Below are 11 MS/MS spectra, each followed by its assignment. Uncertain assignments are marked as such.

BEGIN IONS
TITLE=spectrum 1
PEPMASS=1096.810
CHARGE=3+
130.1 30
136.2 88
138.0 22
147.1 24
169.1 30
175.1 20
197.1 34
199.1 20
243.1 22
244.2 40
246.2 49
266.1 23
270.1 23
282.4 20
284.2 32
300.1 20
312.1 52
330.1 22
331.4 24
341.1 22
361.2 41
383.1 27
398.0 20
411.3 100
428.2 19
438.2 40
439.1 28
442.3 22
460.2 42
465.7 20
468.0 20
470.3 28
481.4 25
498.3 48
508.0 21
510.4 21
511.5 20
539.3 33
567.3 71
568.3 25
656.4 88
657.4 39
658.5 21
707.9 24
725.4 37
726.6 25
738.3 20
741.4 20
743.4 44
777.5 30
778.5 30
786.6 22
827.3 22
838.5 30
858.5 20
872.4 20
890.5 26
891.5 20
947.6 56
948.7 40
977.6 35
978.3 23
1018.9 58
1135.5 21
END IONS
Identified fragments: no ion series assigned
Possible peptides: unidentified

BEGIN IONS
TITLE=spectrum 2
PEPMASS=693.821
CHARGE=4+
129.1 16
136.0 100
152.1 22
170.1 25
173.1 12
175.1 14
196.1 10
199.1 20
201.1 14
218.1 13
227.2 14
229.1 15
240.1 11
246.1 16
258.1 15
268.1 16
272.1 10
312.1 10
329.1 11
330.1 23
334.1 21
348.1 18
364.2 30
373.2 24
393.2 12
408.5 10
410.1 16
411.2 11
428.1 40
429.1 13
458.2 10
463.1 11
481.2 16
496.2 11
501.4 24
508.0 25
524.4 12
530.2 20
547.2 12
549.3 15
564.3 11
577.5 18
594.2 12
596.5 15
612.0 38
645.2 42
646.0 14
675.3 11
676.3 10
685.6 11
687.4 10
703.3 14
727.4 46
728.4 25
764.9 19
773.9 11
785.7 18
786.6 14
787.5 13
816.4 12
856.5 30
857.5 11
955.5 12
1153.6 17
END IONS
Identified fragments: no ion series assigned
Possible peptides: none found

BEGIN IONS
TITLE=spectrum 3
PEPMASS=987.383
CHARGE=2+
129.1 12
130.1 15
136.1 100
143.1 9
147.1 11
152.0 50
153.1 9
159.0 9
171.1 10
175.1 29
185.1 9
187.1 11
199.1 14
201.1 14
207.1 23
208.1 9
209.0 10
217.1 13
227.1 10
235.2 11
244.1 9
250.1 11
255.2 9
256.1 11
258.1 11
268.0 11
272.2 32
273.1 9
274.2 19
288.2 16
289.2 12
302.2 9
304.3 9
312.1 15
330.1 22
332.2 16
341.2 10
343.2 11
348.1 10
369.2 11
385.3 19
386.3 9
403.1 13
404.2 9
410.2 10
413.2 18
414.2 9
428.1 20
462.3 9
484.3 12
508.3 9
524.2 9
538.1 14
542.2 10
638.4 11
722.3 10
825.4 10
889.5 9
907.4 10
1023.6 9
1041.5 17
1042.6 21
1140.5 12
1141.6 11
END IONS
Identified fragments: no ion series assigned
Possible peptides: none found

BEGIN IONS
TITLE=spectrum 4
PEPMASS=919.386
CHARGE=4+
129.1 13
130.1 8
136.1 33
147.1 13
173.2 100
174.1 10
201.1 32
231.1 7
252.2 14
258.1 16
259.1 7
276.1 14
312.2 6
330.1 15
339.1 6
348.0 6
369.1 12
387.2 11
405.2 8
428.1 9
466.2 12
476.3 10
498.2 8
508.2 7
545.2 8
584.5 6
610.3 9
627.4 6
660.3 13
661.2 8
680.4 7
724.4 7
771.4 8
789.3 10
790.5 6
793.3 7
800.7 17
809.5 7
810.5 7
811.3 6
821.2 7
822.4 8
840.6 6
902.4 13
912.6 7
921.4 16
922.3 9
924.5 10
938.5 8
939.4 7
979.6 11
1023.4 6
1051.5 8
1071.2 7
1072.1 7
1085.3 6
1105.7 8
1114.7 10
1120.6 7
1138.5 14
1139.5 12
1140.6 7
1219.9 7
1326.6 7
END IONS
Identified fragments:
173.2,a2
201.1,b2
800.7,y13²⁺ or y14-H3PO4²⁺
921.4,y16-H3PO4²⁺
258.1,y2-H2O
330.1,b3
276.1,y2
1138.5,b10
660.3,y6-H3PO4
129.1,y1-H2O
147.1,y1
902.4,y8-H3PO4
1139.5,b10 iso1
387.2,y3-H2O
476.3,y4
789.3,y7-H3PO4
545.2,y5-H3PO4
405.2,y3
810.5,b7
1326.6,y22²⁺
1085.3,y18²⁺
312.2,b3-H2O
1023.4,b9
790.5,y7-H3PO4 iso1
Possible peptides:
#1 SLEETLHNVDLSS(ph)DDELPRDEEALEDS(ph)AEEK 55%
#2 SLEETLHNVDLS(ph)SDDELPRDEEALEDS(ph)AEEK 40%
The fragments leave the site open.

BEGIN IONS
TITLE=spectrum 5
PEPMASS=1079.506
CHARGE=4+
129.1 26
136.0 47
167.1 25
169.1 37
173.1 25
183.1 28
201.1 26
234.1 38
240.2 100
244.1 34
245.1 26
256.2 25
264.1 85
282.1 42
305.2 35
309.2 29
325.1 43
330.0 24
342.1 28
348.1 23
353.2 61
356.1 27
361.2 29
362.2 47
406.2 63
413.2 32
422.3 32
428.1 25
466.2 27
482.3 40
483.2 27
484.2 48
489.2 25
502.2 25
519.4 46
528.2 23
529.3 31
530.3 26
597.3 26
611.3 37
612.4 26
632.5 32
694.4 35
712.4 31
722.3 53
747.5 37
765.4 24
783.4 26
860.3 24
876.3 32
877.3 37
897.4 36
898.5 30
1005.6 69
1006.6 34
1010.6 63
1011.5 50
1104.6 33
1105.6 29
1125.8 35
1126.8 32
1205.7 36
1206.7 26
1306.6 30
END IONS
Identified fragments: no ion series assigned
Possible peptides: no confident match

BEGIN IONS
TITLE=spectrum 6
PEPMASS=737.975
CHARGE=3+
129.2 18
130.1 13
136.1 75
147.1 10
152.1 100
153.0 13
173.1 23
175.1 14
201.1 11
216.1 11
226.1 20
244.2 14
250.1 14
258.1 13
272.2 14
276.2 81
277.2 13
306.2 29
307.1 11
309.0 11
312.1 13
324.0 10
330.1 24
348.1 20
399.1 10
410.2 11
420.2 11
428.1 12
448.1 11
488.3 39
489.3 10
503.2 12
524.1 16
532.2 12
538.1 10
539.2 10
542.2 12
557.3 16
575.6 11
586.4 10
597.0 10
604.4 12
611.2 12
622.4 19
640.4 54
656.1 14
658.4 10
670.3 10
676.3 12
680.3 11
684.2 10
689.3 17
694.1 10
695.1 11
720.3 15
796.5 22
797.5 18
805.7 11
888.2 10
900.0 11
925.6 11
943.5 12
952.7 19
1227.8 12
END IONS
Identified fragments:
276.2,y2
488.3,y4
173.1,a2
557.3,y5-H3PO4
175.1,y1
312.1,b3-NH3
258.1,y2-H2O or b5²⁺
943.5,y9-H3PO4
503.2,b10²⁺
201.1,b2
586.4,b11²⁺
489.3,y4 iso1
684.2,y12²⁺
670.3,y6-H3PO4 or b13-H2O²⁺
Possible peptides:
#1 LSQSVHHGASS(ph)EGSLS(ph)PDTR 35%
#2 LSQSVHHGASSEGS(ph)LS(ph)PDTR 20%
#3 LSQS(ph)VHHGASSEGSLS(ph)PDTR 20%
#4 LSQSVHHGAS(ph)SEGSLS(ph)PDTR 15%
The fragments leave the site open.

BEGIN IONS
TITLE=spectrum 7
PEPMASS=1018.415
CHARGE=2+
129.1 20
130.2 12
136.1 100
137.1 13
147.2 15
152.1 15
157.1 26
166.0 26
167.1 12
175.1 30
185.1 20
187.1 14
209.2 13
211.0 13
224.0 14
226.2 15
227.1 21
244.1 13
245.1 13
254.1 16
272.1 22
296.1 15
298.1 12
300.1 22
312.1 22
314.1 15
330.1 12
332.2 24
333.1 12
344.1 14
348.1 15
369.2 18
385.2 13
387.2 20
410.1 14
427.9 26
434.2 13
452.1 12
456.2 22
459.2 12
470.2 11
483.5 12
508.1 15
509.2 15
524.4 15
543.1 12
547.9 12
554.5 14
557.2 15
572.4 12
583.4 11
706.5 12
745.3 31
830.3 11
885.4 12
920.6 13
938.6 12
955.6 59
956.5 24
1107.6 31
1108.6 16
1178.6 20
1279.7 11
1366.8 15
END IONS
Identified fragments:
955.6,y8
745.3,y6
175.1,y1
157.1,a2 or y1-H2O
956.5,y8 iso1
456.2,b5-H2O
272.1,b3
185.1,b2
387.2,b4
369.2,b4-H2O
254.1,b3-H2O
244.1,a3
543.1,b6-H2O
Possible peptides:
#1 SPSDSST(ph)AST(ph)PIAEQIER 15%
#2 SPSDSS(ph)TAST(ph)PIAEQIER 15%
#3 SPSDS(ph)STAST(ph)PIAEQIER 10%
#4 SPSDSSTAS(ph)T(ph)PIAEQIER 10%
The fragments leave the site open.

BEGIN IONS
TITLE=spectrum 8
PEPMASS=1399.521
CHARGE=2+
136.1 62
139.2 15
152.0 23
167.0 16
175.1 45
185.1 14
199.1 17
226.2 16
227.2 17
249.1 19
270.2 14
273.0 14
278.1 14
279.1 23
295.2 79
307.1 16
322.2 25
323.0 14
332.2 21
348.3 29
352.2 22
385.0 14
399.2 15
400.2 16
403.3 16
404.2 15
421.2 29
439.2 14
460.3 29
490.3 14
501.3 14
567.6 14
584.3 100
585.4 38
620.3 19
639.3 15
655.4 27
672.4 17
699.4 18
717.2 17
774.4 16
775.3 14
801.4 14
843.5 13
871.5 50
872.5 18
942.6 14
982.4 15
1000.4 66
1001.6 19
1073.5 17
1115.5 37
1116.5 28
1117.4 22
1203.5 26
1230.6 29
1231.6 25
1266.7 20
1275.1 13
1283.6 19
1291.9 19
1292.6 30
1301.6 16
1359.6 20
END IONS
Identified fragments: no ion series assigned
Possible peptides: no reliable match

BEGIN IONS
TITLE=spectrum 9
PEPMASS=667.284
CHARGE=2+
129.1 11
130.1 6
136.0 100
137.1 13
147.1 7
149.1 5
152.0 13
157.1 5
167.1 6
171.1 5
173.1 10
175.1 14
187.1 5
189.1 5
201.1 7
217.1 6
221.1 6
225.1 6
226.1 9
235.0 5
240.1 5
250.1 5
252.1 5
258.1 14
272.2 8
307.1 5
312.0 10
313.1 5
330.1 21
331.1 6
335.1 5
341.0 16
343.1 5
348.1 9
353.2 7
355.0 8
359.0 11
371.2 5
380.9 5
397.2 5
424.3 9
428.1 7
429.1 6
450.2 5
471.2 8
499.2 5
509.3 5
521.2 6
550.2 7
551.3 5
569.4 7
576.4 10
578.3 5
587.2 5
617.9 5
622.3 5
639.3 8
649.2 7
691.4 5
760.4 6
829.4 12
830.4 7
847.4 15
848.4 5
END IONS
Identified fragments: no ion series assigned
Possible peptides: none found

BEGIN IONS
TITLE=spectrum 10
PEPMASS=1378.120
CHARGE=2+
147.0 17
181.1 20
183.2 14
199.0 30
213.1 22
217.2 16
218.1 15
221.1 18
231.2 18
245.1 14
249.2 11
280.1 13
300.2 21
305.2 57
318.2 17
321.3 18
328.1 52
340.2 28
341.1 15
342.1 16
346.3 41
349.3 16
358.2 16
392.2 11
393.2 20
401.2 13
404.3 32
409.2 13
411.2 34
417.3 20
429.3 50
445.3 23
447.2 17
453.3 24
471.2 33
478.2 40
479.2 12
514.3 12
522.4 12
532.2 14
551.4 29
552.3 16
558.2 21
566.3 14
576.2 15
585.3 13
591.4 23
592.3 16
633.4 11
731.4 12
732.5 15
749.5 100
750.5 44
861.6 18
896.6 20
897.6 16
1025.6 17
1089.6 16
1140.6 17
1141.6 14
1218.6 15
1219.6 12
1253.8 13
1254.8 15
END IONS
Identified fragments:
749.5,y7
305.2,y3
328.1,b3-H2O
429.3,b4-H2O
750.5,y7 iso1
346.3,b3
404.3,y4
199.0,b2-H2O
551.4,y5
896.6,y8
447.2,b4
1140.6,y10
1025.6,y9
318.2,a3
217.2,b2
576.2,b5-H2O
732.5,y7-NH3
1141.6,y10 iso1
566.3,a5
1253.8,y11
Possible peptides:
#1 ESETFSDSS(ph)PIEIIDEFPTFVSAK 70%
#2 ESETFSDS(ph)SPIEIIDEFPTFVSAK 15%
#3 ESETFS(ph)DSSPIEIIDEFPTFVSAK 10%
The fragments leave the site open.

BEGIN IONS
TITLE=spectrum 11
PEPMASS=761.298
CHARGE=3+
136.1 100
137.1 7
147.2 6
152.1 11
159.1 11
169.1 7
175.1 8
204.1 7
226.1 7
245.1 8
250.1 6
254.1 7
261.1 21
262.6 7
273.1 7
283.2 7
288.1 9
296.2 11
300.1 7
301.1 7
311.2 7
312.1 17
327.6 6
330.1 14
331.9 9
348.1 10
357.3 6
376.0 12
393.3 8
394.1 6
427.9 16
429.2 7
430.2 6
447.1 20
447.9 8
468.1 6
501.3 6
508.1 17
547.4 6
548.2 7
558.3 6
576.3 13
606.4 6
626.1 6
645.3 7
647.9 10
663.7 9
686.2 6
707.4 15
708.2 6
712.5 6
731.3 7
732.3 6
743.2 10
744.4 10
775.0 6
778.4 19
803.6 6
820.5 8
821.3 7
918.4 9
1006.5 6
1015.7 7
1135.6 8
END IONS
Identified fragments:
261.1,y3
447.1,y4
778.4,y7
707.4,y6
576.3,y5
376.0,b3-H2O
296.2,b3-H3PO4
159.1,immonium W
918.4,b16²⁺ or b9-H3PO4
447.9,y4 iso1
1135.6,y10
204.1,y2
429.2,y4-H2O
147.2,y1
1006.5,y9
558.3,y5-H2O
Possible peptides:
#1 S(ph)PESLSS(ph)PAMEDLAMEWGGK 35%
#2 S(ph)PES(ph)LSSPAMEDLAMEWGGK 30%
#3 S(ph)PESLS(ph)SPAMEDLAMEWGGK 25%
The fragments leave the site open.

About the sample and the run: The sample was prepared from Mus musculus. Source instrument: Orbitrap Fusion Lumos. Expect fragment mass errors of up to 0.5 m/z.